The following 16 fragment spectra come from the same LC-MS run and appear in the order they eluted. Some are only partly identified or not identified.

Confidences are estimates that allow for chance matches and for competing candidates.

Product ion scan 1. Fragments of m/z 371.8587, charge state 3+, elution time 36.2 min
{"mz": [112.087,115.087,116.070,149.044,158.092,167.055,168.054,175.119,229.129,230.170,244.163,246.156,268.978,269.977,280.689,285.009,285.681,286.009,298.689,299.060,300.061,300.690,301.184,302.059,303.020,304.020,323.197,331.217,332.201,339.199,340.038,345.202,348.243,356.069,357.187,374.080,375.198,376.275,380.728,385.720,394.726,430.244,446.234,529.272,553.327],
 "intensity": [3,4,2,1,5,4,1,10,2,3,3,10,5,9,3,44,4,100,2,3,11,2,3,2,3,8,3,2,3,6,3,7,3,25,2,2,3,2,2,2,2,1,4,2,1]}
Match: [TMT6plex]-TRT[Phospho]AEAR (confidence 0.95)
Molecular formula: C39[13C]4H78N14[15N]O17P
Precursor error: +0.0 ppm
Fragment assignments: 112.087 -> immonium R-NH3 | 158.092 -> y1-NH3 | 175.119 -> y1 | 229.129 -> y2-NH3 | 230.170 -> whole tag | 244.163 -> b2 2+ | 246.156 -> y2 | 285.681 -> b3-H3PO4 2+ | 331.217 -> b1 | 339.199 -> prec-H3PO4 3+ | 357.187 -> y3-H2O | 375.198 -> y3 | 385.720 -> b5-H3PO4 2+ | 446.234 -> y4 | 529.272 -> y5-H3PO4

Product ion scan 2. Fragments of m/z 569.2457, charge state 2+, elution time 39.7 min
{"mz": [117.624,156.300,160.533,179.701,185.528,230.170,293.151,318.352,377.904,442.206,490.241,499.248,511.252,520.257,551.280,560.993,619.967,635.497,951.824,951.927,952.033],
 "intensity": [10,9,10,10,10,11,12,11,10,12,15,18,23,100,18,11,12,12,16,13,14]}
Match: no peptide assigned

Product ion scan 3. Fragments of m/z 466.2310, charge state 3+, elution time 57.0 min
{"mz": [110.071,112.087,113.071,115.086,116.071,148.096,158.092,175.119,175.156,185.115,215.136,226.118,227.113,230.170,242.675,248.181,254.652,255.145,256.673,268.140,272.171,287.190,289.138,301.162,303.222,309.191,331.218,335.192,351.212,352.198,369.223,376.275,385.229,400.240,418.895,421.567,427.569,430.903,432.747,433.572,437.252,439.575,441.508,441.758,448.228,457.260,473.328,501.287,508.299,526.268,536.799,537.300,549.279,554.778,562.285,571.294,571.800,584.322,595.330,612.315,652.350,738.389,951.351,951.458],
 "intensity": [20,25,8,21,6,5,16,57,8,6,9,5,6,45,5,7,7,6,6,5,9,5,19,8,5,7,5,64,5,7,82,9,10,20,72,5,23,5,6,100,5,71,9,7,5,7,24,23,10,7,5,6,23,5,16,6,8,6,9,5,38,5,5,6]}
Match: [TMT6plex]-TS[Phospho]TEGSRPPR (confidence 0.80); [TMT6plex]-TST[Phospho]EGSRPPR (confidence 0.15)
Fragment assignments, taking the likeliest candidate: 112.087 -> immonium R-NH3 | 158.092 -> y1-NH3 | 175.119 -> y1 | 185.115 -> y3 2+ | 230.170 -> whole tag | 254.652 -> y4-NH3 2+ | 255.145 -> y2-NH3 | 272.171 -> y2 | 301.162 -> int. GSR | 303.222 -> a1 | 331.218 -> b1 | 335.192 -> y6 2+ | 351.212 -> y3-H2O | 352.198 -> y3-NH3 | 369.223 -> y3 | 400.240 -> b2-H3PO4 | 433.572 -> prec-H3PO4 3+ | 501.287 -> b3-H3PO4 | 508.299 -> y4-NH3 | 595.330 -> y5-NH3 | 652.350 -> y6-NH3

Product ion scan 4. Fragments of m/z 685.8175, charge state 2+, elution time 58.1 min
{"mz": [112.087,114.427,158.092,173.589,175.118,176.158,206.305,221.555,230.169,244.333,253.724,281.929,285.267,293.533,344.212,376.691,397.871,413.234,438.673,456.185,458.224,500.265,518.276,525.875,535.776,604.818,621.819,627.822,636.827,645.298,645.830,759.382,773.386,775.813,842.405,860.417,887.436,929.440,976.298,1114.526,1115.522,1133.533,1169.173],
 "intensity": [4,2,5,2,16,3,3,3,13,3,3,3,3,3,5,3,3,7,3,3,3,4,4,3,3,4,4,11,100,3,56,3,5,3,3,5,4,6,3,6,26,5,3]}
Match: [TMT6plex]-NS[Phospho]SPSGAGASAR (confidence 0.80)
Fragment assignments: 112.087 -> immonium R-NH3 | 158.092 -> y1-NH3 | 175.118 -> y1 | 230.169 -> whole tag | 344.212 -> b1 | 413.234 -> b2-H3PO4 | 500.265 -> b3-H3PO4 | 636.827 -> prec-H3PO4 2+ | 773.386 -> y9 | 842.405 -> y10-H2O | 860.417 -> y10 | 929.440 -> y11-H3PO4

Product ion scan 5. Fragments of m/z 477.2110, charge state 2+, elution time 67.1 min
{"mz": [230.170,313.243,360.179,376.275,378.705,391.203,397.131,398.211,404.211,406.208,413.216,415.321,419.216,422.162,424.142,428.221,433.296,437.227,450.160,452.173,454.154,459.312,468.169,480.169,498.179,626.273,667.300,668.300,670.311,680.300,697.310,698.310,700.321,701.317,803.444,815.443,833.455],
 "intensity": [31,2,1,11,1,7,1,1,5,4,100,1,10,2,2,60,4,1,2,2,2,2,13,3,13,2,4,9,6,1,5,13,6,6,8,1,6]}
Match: no confident match

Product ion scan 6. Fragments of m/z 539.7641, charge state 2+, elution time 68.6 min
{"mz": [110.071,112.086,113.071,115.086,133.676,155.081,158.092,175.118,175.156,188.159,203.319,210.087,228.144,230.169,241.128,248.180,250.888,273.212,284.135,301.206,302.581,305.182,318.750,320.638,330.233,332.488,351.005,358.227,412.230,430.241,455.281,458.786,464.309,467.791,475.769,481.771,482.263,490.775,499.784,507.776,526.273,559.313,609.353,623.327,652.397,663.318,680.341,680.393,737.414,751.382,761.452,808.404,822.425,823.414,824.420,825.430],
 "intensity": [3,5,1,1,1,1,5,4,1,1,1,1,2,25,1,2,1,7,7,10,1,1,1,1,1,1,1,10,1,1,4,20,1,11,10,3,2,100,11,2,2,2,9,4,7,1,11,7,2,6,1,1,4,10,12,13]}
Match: [TMT6plex]-AGPPGAGS[Phospho]R (confidence 0.75)
Fragment assignments: 112.086 -> immonium R-NH3 | 155.081 -> int. GP | 158.092 -> y1-NH3 | 175.118 -> y1 | 230.169 -> whole tag | 273.212 -> a1 | 301.206 -> b1 | 330.233 -> a2 | 358.227 -> b2 | 455.281 -> b3 | 490.775 -> prec-H3PO4 2+ | 526.273 -> y6-H3PO4 | 609.353 -> b5 | 623.327 -> y7-H3PO4 | 652.397 -> a6 | 680.341 -> y8-H3PO4 | 680.393 -> b6 | 737.414 -> b7

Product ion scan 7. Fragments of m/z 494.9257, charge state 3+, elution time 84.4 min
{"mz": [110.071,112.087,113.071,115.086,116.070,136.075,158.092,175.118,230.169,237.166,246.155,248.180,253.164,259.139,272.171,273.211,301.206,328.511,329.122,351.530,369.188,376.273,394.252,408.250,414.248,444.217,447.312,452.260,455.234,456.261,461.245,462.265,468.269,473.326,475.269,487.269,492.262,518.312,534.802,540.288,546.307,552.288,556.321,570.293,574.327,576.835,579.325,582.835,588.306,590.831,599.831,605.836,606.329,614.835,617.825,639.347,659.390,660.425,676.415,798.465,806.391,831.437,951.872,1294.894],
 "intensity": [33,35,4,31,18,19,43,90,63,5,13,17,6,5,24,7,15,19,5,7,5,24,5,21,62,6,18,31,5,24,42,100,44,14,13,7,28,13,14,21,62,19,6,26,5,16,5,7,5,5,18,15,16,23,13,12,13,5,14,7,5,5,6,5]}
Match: [TMT6plex]-ASSALRPSS[Phospho]AAR (confidence 0.55); [TMT6plex]-ASSALRPS[Phospho]SAAR (confidence 0.40)
Fragment assignments, taking the likeliest candidate: 112.087 -> immonium R-NH3 | 158.092 -> y1-NH3 | 175.118 -> y1 | 230.169 -> whole tag | 246.155 -> y2 | 273.211 -> a1 | 301.206 -> b1 | 408.250 -> b6 2+ | 462.265 -> prec-H3PO4 3+ | 475.269 -> b3 | 518.312 -> a4 | 534.802 -> b9-H3PO4 2+ | 546.307 -> b4 | 570.293 -> y6-H3PO4 | 605.836 -> b11-H3PO4 2+ | 659.390 -> b5 | 798.465 -> b6-NH3

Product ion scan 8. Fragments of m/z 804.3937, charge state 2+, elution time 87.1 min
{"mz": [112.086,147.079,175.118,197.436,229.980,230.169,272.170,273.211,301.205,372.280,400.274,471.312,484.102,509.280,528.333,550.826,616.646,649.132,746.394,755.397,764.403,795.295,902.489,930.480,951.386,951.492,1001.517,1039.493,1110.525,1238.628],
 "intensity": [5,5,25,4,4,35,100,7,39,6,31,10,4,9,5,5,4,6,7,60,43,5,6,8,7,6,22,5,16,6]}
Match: [TMT6plex]-AVAGGGGGSSAPGT[Phospho]PR (confidence 0.90)
Molecular formula: C60[13C]4H108N20[15N]O25P
Precursor error: +3.8 ppm
Fragment assignments: 112.086 -> immonium R-NH3 | 175.118 -> y1 | 230.169 -> whole tag | 272.170 -> y2 | 273.211 -> a1 | 301.205 -> b1 | 372.280 -> a2 | 400.274 -> b2 | 471.312 -> b3 | 509.280 -> y5-H3PO4 | 528.333 -> b4 | 755.397 -> prec-H3PO4 2+ | 902.489 -> a10 | 930.480 -> b10 | 1001.517 -> b11 | 1039.493 -> y13-H3PO4 | 1110.525 -> y14-H3PO4 | 1238.628 -> b14-H3PO4

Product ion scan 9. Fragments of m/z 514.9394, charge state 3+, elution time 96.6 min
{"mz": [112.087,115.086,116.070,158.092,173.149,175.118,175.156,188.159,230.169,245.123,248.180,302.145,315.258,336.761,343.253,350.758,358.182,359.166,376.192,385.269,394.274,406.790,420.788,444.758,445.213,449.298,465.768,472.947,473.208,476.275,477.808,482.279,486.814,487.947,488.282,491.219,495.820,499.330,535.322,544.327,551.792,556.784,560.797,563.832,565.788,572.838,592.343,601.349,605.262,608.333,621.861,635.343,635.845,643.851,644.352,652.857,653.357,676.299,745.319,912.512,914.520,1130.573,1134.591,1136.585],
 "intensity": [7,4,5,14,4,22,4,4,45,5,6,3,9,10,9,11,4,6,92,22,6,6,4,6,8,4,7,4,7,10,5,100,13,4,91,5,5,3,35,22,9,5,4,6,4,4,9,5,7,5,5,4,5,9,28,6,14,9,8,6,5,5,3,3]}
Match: not identified

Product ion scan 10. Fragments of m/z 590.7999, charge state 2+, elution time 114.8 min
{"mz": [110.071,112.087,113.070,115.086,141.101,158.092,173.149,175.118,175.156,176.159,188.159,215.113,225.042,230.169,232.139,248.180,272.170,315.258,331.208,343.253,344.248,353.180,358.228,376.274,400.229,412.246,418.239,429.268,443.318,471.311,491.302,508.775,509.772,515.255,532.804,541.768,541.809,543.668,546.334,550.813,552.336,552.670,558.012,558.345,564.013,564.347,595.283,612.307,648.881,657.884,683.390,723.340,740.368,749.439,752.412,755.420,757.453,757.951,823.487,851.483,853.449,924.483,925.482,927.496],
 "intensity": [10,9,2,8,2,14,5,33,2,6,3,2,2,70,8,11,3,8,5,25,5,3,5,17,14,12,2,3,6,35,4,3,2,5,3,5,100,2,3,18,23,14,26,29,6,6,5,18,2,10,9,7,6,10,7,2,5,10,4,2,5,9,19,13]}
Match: [TMT6plex]-LQPDS[Phospho]VGR (confidence 0.98)
Molecular formula: C44[13C]4H83N13[15N]O18P
Precursor error: +0.0 ppm
Fragment assignments: 112.087 -> immonium R-NH3 | 158.092 -> y1-NH3 | 175.118 -> y1 | 215.113 -> y2-NH3 | 230.169 -> whole tag | 232.139 -> y2 | 315.258 -> a1 | 331.208 -> y3 | 343.253 -> b1 | 400.229 -> y4-H3PO4 | 443.318 -> a2 | 471.311 -> b2 | 515.255 -> y5-H3PO4 | 541.809 -> prec-H3PO4 2+ | 612.307 -> y6-H3PO4 | 683.390 -> b4 | 740.368 -> y7-H3PO4 | 752.412 -> b5-H3PO4 | 851.483 -> b6-H3PO4

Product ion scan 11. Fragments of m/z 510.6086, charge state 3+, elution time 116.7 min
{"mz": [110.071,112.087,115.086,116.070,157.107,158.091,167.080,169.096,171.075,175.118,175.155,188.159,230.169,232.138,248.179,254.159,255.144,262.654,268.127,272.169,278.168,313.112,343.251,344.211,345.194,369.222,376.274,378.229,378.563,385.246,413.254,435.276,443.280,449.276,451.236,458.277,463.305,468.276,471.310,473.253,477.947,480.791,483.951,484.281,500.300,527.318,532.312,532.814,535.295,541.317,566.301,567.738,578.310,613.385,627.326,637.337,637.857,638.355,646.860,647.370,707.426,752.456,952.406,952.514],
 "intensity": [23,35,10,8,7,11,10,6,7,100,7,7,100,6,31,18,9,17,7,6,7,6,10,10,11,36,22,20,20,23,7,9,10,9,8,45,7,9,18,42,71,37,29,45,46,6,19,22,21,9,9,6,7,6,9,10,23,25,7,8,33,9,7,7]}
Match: [TMT6plex]-GGVGLRQPS[Phospho]PPR (confidence 0.95)
Molecular formula: C60[13C]4H110N20[15N]O20P
Precursor error: -2.5 ppm
Fragment assignments: 112.087 -> immonium R-NH3 | 157.107 -> y1-H2O | 158.091 -> y1-NH3 | 175.118 -> y1 | 230.169 -> whole tag | 254.159 -> y2-H2O | 255.144 -> y2-NH3 | 272.169 -> y2 | 344.211 -> b2 | 369.222 -> y3 | 385.246 -> b6 2+ | 443.280 -> b3 | 449.276 -> b7 2+ | 477.947 -> prec-H3PO4 3+ | 500.300 -> b4 | 532.312 -> b9-H3PO4 2+ | 532.814 -> b9-H3PO4 2+ M+1 | 535.295 -> y5-H3PO4 | 613.385 -> b5 | 752.456 -> b6-NH3

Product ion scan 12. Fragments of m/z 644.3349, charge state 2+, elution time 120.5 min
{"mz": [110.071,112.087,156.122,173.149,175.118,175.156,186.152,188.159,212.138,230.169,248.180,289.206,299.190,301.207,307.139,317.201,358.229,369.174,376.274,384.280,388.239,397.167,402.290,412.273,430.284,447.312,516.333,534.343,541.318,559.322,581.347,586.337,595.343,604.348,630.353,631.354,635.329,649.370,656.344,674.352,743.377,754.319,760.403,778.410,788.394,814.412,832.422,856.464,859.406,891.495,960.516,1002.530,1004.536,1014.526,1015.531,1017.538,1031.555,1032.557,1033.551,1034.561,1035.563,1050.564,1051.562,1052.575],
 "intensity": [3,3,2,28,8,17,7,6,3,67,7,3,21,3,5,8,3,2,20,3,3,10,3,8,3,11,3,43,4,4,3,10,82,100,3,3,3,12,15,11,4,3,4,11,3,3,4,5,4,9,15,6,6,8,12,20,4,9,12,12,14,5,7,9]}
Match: [TMT6plex]-S[Phospho]LEDSAK[TMT6plex] (confidence 0.98)
Molecular formula: C46[13C]8H93N10[15N]2O21P
Precursor error: +2.1 ppm
Fragment assignments: 230.169 -> whole tag | 369.174 -> a1 | 376.274 -> y1 | 397.167 -> b1 | 412.273 -> b2-H3PO4 | 430.284 -> y2-NH3 | 447.312 -> y2 | 516.333 -> y3-H2O | 534.343 -> y3 | 541.318 -> b3-H3PO4 | 595.343 -> prec-H3PO4 2+ | 631.354 -> y4-H2O | 635.329 -> prec-H2O 2+ | 649.370 -> y4 | 656.344 -> b4-H3PO4 | 743.377 -> b5-H3PO4 | 754.319 -> b4 | 760.403 -> y5-H2O | 778.410 -> y5 | 814.412 -> b6-H3PO4 | 891.495 -> y6

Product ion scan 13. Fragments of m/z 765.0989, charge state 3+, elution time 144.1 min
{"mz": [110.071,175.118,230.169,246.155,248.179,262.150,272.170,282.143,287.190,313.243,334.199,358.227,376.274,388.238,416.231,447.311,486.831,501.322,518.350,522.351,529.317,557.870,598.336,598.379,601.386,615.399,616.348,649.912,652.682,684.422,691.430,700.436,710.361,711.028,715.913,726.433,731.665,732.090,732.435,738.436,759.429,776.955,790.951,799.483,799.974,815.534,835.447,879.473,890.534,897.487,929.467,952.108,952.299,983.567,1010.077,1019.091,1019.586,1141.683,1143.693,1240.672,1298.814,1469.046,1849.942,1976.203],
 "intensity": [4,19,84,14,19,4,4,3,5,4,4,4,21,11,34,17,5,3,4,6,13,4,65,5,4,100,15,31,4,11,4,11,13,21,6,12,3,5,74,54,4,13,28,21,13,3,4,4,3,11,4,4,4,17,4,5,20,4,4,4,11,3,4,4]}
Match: unassigned

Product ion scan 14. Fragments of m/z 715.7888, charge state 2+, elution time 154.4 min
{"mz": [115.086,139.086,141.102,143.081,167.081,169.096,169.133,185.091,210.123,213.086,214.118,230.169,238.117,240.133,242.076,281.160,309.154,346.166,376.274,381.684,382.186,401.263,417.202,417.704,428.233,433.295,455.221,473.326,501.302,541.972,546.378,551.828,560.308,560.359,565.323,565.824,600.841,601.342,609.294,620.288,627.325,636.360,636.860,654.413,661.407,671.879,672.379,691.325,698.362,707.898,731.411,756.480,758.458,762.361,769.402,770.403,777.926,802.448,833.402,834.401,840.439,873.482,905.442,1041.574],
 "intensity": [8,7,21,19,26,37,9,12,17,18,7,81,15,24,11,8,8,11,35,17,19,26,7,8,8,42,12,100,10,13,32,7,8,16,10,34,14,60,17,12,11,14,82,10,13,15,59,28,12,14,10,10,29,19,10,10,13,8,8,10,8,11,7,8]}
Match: no confident match

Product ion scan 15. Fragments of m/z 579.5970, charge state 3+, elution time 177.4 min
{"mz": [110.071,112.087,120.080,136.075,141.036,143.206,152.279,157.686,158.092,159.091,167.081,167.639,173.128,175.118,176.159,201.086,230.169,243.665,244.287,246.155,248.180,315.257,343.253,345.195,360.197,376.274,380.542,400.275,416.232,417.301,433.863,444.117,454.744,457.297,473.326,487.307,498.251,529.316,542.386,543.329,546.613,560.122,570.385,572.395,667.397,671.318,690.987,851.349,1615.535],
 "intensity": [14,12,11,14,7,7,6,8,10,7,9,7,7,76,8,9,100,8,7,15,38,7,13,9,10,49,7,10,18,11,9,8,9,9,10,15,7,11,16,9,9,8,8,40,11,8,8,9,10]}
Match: unknown

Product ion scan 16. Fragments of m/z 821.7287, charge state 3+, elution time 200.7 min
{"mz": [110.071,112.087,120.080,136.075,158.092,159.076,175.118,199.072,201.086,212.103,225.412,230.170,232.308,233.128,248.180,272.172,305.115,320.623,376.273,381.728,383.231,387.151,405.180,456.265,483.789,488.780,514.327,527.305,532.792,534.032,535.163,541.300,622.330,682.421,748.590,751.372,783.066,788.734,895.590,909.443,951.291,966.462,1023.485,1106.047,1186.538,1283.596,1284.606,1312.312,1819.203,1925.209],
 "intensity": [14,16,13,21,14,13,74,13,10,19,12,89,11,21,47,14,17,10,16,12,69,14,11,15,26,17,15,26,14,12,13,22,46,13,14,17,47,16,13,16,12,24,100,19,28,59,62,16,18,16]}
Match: no reliable match

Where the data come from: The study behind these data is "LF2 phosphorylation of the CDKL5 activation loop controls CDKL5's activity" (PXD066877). The sample is from Chlamydomonas reinhardtii. Experimental condition: method: TMT 6-plex, Q Exactive Plus. The sample was digested using trypsin. Fragmentation = HCD.